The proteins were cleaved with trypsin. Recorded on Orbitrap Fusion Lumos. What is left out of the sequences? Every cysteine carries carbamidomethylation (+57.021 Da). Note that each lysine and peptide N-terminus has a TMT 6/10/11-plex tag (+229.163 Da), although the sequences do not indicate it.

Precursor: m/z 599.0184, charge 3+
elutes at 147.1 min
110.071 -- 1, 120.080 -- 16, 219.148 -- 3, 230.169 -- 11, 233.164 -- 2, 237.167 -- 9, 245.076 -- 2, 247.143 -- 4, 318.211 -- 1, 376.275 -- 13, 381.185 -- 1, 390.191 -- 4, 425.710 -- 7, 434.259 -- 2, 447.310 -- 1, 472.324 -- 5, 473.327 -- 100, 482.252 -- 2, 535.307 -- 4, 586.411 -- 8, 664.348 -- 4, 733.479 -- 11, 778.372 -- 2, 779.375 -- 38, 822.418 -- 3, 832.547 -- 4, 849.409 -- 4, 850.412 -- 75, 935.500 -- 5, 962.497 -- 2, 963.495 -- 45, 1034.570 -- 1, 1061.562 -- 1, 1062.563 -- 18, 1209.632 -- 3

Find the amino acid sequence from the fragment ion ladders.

For precursor m/z 599.0184 and charge 3+: neutral mass 1794.033 Da.

From the C-terminus, the y series, with water plus one proton (19.018) as its origin:
y1 376.275: +357.257 = K(+229.16)
y2 473.327: +97.052 = P
y3 586.411: +113.084 = L/I
y4 733.479: +147.068 = F
y5 832.547: +99.068 = V
Step from the last y ion to MH+: 962.49 = residues left unassigned

b ladder, read from the N-terminal end, beginning with a proton (1.007):
b2 434.259: +433.252 = a gap consistent with F + G, after taking off the terminal +229.16
b3 535.307: +101.048 = T
b4 664.348: +129.041 = E
b5 779.375: +115.027 = D
b6 850.412: +71.037 = A
b7 963.495: +113.083 = L/I
b8 1062.563: +99.068 = V
b9 1209.632: +147.069 = F
From the end of the b ladder to the whole peptide (MH+, less water): 567.40 = residues left unassigned

That gives [433.252 Da]TEDALVFLPK; these steps do not settle the rest. Mass does not tell L from I, so L stands for either.

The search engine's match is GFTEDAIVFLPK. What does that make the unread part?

- [TMT6plex]-GF: calculated 433.253, observed 433.252
Whole peptide: calculated 1794.033 Da, measured 1794.033.

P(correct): 99%
Explained peaks: 120.080 is imm(F), 219.148 is internal VF-CO, 230.169 is whole tag, 237.167 is y2^2, 245.076 is internal ED, 247.143 is internal VF, 376.275 is y1, 434.259 is b2, 473.327 is y2, 535.307 is b3, 586.411 is y3, 664.348 is b4, 733.479 is y4, 779.375 is b5, 822.418 is a6, 832.547 is y5, 850.412 is b6, 935.500 is a7, 963.495 is b7, 1034.570 is a8, 1062.563 is b8, 1209.632 is b9